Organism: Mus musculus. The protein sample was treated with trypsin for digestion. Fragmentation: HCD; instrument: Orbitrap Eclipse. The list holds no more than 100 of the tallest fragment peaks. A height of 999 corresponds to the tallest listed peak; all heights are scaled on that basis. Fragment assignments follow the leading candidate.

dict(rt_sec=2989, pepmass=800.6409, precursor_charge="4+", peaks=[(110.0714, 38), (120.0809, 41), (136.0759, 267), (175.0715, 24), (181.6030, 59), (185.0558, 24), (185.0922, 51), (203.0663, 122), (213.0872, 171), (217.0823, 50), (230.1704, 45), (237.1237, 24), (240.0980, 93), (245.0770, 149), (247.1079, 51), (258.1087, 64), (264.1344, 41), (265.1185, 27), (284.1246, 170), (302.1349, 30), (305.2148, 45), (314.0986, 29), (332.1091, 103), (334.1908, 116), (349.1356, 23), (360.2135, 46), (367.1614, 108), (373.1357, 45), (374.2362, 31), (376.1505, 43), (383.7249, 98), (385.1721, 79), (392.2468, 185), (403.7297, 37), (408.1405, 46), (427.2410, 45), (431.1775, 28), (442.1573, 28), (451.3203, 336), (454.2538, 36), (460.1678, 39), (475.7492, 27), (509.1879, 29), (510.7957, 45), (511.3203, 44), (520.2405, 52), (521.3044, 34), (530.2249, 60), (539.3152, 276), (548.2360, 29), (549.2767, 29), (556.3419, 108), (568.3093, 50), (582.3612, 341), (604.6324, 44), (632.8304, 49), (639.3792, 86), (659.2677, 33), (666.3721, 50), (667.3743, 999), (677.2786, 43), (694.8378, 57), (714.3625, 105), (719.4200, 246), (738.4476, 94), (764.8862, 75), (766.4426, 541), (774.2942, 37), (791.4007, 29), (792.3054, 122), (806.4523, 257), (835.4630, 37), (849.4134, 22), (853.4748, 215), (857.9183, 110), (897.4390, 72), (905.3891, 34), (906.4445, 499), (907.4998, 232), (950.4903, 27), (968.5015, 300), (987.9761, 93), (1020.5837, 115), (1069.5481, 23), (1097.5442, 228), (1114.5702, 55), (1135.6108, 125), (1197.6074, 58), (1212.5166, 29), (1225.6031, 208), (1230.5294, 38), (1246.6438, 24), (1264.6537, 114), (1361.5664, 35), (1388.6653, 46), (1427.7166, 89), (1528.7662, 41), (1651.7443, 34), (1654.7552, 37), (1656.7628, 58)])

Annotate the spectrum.
y1 = 451.3203, y2 = 582.3612, y3 = 719.4200, y3²⁺ = 360.2135, y4 = 806.4523, y4²⁺ = 403.7297, y5 = 907.4998, y5²⁺ = 454.2538, y6 = 1020.5837, y6²⁺ = 510.7957, y7 = 1135.6108, y7²⁺ = 568.3093, y8 = 1264.6537, y8²⁺ = 632.8304, y9 = 1427.7166, y9²⁺ = 714.3625, y10 = 1528.7662, y10²⁺ = 764.8862, y12²⁺ = 857.9183, y13²⁺ = 906.4445, y13³⁺ = 604.6324, y14²⁺ = 987.9761, b1 = 392.2468, b2 = 539.3152, b3 = 667.3743, b4 = 766.4426, b5 = 853.4748, b6 = 968.5015, b7 = 1097.5442, b8 = 1225.6031, b9 = 1388.6653, y8-H2O = 1246.6438, y11-H2O²⁺ = 791.4007, y13-H2O²⁺ = 897.4390, b2-H2O = 521.3044, b5-H2O = 835.4630, b6-H2O = 950.4903, b12-NH3 = 1654.7552, a2 = 511.3203, a3 = 639.3792, a4 = 738.4476, a7 = 1069.5481, a8 = 1197.6074, SD-CO internal = 175.0715, SD-H2O internal = 185.0558, PD-CO internal = 185.0922, SD internal = 203.0663, PD internal = 213.0872, DE-CO internal = 217.0823, TY-CO internal = 237.1237, EQ-H2O internal = 240.0980, DE internal = 245.0770, TY-H2O internal = 247.1079, EQ internal = 258.1087, TY internal = 265.1185, PDA internal = 284.1246, VSD internal = 302.1349, SDE-H2O internal = 314.0986, SDE internal = 332.1091, DEQ internal = 373.1357, YPD internal = 376.1505, PDAT internal = 385.1721, YED internal = 408.1405, VSDE internal = 431.1775, SDEQ internal = 460.1678, TYED internal = 509.1879, PDATY internal = 548.2360, PDATYE internal = 677.2786, imm. H = 110.0714, imm. F = 120.0809, imm. Y = 136.0759, whole tag = 305.2148

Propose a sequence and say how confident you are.
[TMTpro]-SFQVSDEQYPDATYEDLTSHMK[TMTpro]
Estimated probability: 99%